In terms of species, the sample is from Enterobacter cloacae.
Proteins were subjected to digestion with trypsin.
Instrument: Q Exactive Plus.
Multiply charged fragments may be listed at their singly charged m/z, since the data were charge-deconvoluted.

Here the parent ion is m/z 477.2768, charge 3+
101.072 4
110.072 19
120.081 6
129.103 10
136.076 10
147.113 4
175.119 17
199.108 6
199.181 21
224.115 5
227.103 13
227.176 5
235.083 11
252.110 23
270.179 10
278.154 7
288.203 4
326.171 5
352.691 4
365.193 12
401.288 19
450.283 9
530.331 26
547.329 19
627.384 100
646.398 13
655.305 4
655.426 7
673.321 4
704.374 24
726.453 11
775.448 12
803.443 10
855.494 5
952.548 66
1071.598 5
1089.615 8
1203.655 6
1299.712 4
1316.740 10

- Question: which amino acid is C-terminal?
  Arginine, i.e. R.

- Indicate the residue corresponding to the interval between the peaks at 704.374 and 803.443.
  The interval measures 99.069 and matches valine (V), residue mass 99.068.

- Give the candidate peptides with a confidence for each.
  LLNHPEVPELIR
P(correct): 0.99
Also possible: none

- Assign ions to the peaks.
  m/z 175.119: y1
m/z 288.203: y2
m/z 401.288: y3
m/z 530.331: y4
m/z 627.384: y5
m/z 726.453: y6
m/z 855.494: y7
m/z 952.548: y8
m/z 1089.615: y9
m/z 1203.655: y10
m/z 1316.740: y11
m/z 227.176: b2
m/z 704.374: b6
m/z 352.691: b6++
m/z 803.443: b7
m/z 1071.598: y9-H2O
m/z 1299.712: y11-NH3
m/z 199.181: a2
m/z 775.448: a7
m/z 199.108: int(PE-CO)
m/z 224.115: int(NH-CO)
m/z 227.103: int(PE)
m/z 252.110: int(NH)
m/z 326.171: int(PEV)
m/z 365.193: int(LNH)
m/z 110.072: H immonium

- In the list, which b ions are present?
  b2, b6 and b7.

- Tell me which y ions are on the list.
  y1, y2, y3, y4, y5, y6, y7, y8, y9, y10 and y11.